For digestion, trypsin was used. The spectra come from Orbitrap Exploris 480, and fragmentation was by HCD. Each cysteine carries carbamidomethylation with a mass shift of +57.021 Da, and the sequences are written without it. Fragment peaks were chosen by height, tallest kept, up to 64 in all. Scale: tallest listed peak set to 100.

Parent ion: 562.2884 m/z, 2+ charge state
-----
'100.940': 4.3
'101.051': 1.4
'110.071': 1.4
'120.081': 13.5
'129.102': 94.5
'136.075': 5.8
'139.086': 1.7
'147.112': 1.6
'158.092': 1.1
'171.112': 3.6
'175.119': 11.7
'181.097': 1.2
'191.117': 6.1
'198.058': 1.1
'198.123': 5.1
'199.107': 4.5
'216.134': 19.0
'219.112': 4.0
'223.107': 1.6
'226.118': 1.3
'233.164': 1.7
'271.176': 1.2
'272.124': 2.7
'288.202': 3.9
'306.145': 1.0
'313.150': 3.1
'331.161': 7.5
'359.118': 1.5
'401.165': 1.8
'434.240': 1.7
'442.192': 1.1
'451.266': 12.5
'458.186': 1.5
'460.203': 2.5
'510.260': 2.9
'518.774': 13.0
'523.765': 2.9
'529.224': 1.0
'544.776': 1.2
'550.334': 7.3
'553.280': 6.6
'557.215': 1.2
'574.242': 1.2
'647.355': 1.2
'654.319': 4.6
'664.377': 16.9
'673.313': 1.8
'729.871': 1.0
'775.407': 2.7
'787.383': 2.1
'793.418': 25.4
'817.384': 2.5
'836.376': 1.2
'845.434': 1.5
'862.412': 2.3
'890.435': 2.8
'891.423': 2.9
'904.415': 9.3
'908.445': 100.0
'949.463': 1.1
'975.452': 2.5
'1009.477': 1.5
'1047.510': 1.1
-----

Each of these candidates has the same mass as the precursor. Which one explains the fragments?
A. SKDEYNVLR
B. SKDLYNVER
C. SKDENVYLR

Answer: C
Matched b and y fragment ions: 11 for A, 7 for B and 15 for C.

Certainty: almost certain
Annotated peaks:
908.45	y7
793.42	y6
216.13	b2
664.38	y5
518.77	y8++
451.27	y3
175.12	y1
331.16	b3
550.33	y4
553.28	p-H2O++
136.08	imm. Y
198.12	b2-H2O
199.11	b2-NH3
288.20	y2
313.15	b3-H2O
891.42	y7-NH3
510.26	y8-NH3++
890.44	y7-H2O
775.41	y6-H2O
460.20	b4
673.31	b6
434.24	y3-NH3
458.19	int DENV
359.12	int DEN
271.18	y2-NH3
574.24	b5
557.22	b5-NH3
647.36	y5-NH3
836.38	b7
442.19	b4-H2O
158.09	y1-NH3
949.46	b8